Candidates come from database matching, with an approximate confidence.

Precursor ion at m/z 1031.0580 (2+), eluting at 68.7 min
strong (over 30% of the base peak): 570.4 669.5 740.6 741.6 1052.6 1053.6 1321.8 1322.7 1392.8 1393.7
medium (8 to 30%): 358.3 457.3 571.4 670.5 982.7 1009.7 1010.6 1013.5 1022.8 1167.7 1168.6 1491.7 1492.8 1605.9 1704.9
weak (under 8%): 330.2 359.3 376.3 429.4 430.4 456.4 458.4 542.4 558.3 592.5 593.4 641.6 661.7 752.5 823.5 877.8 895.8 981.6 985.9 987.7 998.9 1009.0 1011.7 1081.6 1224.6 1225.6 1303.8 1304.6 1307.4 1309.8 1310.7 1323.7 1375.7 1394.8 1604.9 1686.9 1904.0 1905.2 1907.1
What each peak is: 376.3: y1 +K[TMT6plex]; 592.5: y3 +SE; 752.5: y4 +C[Carbamidomethyl]; 823.5: y5 +A; 1052.6: y8 +AGT; 1167.7: y9 +N[Deamidated]; 1224.6: y10 +G; 1321.8: y11 +P; 1392.8: y12 +A; 1491.7: y13 +V; 1604.9: y14 +L; 358.3: b1 +[TMT6plex]-Q; 457.3: b2 +V; 570.4: b3 +L; 669.5: b4 +V; 740.6: b5 +A; 1009.7: b8 +PGN[Deamidated]; 1309.8: b12; 1303.8: y11-H2O; 1304.6: y11-NH3; 1375.7: y12-NH3; 1686.9: y15-NH3; 330.2: a1; 429.4: a2; 542.4: a3; 641.6: a4; 1022.8: precursor-NH3(2+); 458.4: b2 iso1; 571.4: b3 iso1; 670.5: b4 iso1; 741.6: b5 iso1; 1310.7: b12 iso1
Candidate: [TMT6plex]-QVLVAPGN[Deamidated]AGTAC[Carbamidomethyl]SEK[TMT6plex], probability 0.98
Formula: C82[13C]8H151N21[15N]2O29S | Calculated monoisotopic mass: 2060.0978 Da | Matched intensity: 58% | Backbone bonds with an ion: 12 of 15 | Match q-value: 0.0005 | Protein match: Trifunctional purine biosynthetic protein adenosine-3 (GART, P22102) | Position in protein: 29-44 | Species: Homo sapiens | Neutral mass: 2060.101 Da | Residues the ladder does not order: A9-T11, S14-E15

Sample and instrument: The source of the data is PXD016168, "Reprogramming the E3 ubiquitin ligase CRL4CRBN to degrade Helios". Sample organism: Homo sapiens. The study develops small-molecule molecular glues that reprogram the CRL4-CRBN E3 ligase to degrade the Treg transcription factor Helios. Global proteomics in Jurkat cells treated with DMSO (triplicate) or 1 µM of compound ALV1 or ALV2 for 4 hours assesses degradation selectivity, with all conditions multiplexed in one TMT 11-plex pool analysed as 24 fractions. The sample: run type: fraction series; strain: Jurkat; material: cells; health: T-cell acute lymphoblastic leukemia cell line; time: 4 hours; tmt channels: vehicle (DMSO) x3, ALV1 1 µM, ALV2 1 µM; fraction: 15. The enzyme used for digestion was trypsin. Spectra were recorded on Orbitrap Fusion Lumos using CID fragmentation. Fragment masses are of low resolution, good to about 0.5 m/z.